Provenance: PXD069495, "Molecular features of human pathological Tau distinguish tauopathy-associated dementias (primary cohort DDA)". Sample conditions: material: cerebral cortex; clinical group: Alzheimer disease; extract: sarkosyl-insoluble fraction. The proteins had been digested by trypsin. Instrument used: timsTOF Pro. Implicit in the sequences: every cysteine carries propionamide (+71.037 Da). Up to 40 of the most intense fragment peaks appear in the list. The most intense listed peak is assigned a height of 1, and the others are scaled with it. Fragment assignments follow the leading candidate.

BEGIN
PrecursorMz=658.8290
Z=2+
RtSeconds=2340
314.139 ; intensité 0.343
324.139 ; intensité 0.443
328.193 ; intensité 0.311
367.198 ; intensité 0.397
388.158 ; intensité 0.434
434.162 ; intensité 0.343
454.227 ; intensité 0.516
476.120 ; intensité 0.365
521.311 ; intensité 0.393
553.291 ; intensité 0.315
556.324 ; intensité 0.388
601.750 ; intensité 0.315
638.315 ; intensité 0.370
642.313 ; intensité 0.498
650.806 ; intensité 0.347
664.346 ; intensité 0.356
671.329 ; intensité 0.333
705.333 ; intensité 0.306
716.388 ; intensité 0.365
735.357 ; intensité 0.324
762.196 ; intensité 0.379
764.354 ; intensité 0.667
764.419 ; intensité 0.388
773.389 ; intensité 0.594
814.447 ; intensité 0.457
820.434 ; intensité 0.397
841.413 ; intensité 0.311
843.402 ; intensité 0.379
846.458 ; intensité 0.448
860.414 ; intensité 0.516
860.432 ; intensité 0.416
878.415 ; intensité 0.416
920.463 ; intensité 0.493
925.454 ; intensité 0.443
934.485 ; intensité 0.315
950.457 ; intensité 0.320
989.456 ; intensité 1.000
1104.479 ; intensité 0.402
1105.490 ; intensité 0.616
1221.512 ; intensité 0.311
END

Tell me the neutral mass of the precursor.
1315.643 Da; that is (m/z − 1.00728) times 2.

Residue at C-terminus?
Lysine, K.

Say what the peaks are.
367.198: y3 +GYK, 454.227: y4 +S, 553.291: y5 +V, 773.389: y7 +GY, 860.414: y8 +S, 989.456: y9 +E, 1104.479: y10 +D, 328.193: b3 +LVD, 764.354: b7, 950.457: b9 +VS, 843.402: y8-NH3

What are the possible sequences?
1) LVDESGYVSGYK - 0.99

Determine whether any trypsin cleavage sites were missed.
Missed cleavages: none.